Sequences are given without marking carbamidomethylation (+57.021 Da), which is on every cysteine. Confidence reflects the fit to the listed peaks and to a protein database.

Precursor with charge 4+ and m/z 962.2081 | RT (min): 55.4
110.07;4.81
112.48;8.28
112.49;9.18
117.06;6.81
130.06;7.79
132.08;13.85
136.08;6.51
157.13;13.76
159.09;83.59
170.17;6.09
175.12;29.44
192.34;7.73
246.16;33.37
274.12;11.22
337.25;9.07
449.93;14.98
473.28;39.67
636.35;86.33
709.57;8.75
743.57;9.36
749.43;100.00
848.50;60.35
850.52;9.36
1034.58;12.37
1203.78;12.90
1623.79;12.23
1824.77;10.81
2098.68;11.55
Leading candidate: ALSDEDIRAEADTFM(+15.99)FGGHDTTASGLSWVLYNLAR, about even
Measured neutral mass: 3844.803 Da
Fragment annotation: y1+ = 175.12, y2+ = 246.16, y4+ = 473.28, y5+ = 636.35, y6+ = 749.43, y7+ = 848.50, y8+ = 1034.58, a2+ = 157.13, internal-SW = 274.12, immonium H = 110.07, immonium Y = 136.08, immonium W = 159.09

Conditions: The analysed material came from Homo sapiens. The digesting enzyme was trypsin. Fragmentation type: HCD.